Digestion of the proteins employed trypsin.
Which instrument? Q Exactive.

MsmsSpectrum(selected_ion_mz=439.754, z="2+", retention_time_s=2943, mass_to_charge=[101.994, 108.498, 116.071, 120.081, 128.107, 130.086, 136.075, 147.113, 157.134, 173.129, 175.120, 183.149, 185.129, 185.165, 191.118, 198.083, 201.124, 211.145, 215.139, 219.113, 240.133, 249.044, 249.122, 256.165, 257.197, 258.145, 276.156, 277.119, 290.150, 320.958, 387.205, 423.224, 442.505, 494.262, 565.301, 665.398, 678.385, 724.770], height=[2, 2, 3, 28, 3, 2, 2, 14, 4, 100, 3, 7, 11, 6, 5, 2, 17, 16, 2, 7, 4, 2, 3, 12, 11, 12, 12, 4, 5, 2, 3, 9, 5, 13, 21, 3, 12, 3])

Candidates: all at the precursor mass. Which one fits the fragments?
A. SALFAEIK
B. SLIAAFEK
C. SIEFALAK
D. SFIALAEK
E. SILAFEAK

Choose B, SLIAAFEK.

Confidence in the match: high
Marked peaks:
147.113 y1+
276.156 y2+
423.224 y3+
494.262 y4+
565.301 y5+
678.385 y6+
201.124 b2+
130.086 y1-NH3+
258.145 y2-H2O+
173.129 a2+
157.134 int. IA-CO
185.129 int. IA
191.118 int. AF-CO
219.113 int. AF
249.122 int. FE-CO
256.165 int. IAA
277.119 int. FE
290.150 int. AAF
120.081 imm(F)